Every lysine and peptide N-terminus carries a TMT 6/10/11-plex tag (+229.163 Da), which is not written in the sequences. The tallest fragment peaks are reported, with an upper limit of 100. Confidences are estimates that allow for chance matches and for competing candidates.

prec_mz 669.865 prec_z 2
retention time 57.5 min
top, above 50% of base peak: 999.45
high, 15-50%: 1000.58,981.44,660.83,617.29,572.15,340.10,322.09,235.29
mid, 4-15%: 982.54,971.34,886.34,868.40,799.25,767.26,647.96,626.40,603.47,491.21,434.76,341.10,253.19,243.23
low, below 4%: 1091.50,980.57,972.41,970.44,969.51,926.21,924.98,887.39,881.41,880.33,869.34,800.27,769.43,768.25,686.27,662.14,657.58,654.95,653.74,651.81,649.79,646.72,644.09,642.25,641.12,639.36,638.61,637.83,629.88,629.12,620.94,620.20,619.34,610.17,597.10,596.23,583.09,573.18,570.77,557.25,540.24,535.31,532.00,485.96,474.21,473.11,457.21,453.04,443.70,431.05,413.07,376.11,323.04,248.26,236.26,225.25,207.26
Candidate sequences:
#1 GAVDGGLSIPHS - almost certain
Mods: only the fixed ones; Monoisotopic mass: 1337.7142 Da; Source protein: Large ribosomal subunit protein uL18 (RPL5, P46777); Species: Homo sapiens; Peptide ends: one end was not made by the enzyme; Order not fixed by the main ion series: G1-A2, V3-D4
Matched peaks: b9 999.45, y3 340.10, y10 981.44, p-H2O^2+ 660.83, b11^2+ 617.29, b9 iso1 1000.58, y3-H2O 322.09, b4 572.15, b8 886.34, y10 iso1 982.54, y8 767.26, b8-H2O 868.40, b7 799.25, y10^2+ 491.21, y2 243.23, b4 iso1 573.18, b8 iso1 887.39, y8 iso1 768.25, b6 686.27, y5 540.24, b8-H2O iso1 869.34, b7 iso1 800.27

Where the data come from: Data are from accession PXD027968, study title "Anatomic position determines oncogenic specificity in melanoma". Species: Homo sapiens. Experimental condition: strain: WM3918; material: melanoma cells; genotype: CRKL overexpression; extract: anti-V5 immunoprecipitation; multiplexed groups: V5-tagged CRKL bait (6 replicates) and untagged CRKL control (5 replicates). The protein sample was treated with trypsin for digestion. Instrument and fragmentation method: Orbitrap Fusion Lumos, CID. Low-resolution MS/MS; allow 0.5 m/z on fragment masses.